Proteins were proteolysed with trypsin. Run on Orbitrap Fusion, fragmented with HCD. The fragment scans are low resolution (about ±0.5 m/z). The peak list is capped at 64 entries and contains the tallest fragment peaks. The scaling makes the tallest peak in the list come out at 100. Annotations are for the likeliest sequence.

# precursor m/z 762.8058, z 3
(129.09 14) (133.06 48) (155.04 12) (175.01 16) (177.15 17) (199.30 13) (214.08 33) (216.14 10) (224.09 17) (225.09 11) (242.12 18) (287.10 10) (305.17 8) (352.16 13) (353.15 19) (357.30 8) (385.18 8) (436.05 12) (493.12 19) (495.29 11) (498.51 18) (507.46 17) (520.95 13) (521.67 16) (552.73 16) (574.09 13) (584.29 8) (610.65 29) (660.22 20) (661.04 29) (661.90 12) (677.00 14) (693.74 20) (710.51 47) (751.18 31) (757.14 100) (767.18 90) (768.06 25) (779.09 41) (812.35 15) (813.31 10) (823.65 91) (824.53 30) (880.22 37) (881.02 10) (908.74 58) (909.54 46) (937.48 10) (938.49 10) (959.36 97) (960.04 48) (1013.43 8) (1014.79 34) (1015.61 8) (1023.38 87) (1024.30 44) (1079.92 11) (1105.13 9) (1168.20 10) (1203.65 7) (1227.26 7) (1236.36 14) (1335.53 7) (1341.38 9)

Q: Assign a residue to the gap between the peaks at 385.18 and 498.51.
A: The step is 113.33; leucine or isoleucine (L/I) has residue mass 113.08 and matches it.

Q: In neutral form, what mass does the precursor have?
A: It comes to 2285.396 Da, via (m/z − 1.00728) × 3.

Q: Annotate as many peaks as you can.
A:
175.01 y1
214.08 a2
224.09 b2-H2O
242.12 b2
352.16 b3-H2O
353.15 b3-NH3
385.18 y3
498.51 y4
610.65 y11++
661.04 y12++
710.51 y13++
751.18 b15-H2O++
757.14 p-H2O+++
767.18 y14++
823.65 y15++
880.22 y16++
908.74 y17++
959.36 y18++
1023.38 y19++
1079.92 y20++
1203.65 b12-H2O

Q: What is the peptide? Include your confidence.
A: QLQTGLLLVTGPLAINRIPLR (confidence 99%)

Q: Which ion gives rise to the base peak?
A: The peak at m/z 757.14 is p-H2O+++: the whole peptide after loss of water.

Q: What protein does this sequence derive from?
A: 60S ribosomal protein L6 (rpl6.L, A0A1L8I1W4), residues 137 to 157.

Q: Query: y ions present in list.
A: y1, y3, y4, y11, y12, y13, y14, y15, y16, y17, y18, y19 and y20.